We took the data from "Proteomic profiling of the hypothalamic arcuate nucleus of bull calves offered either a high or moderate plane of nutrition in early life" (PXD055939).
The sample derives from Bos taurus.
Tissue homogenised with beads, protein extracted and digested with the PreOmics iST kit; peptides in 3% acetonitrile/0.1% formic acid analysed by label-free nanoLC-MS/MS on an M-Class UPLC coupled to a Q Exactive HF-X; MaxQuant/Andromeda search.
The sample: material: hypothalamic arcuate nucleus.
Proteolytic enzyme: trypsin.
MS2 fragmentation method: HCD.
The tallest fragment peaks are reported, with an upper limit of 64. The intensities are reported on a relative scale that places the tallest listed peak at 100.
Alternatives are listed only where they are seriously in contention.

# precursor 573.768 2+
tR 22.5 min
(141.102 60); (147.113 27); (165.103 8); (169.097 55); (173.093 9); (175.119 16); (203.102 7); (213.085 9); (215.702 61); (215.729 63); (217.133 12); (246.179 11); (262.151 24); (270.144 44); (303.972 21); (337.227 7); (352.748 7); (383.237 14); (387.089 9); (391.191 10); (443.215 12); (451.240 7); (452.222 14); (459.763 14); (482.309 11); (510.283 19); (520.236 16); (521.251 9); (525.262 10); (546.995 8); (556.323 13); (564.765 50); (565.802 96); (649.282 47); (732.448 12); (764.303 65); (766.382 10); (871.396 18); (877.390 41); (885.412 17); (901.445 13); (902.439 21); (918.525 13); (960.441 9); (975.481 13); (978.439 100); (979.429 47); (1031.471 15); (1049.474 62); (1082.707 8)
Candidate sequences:
1. PATLDEEESR | secure, 99%
Formula: C46H75N13O21 | Share of listed intensity explained: 49% | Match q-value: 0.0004
Fragment assignments: 175.119 is y1, 262.151 is y2, 391.191 is y3, 520.236 is y4, 649.282 is y5, 764.303 is y6, 877.390 is y7, 978.439 is y8, 1049.474 is y9, 169.097 is b2, 270.144 is b3, 1031.471 is y9-H2O, 141.102 is a2, 564.765 is precursor-H2O++, 173.093 is internal AT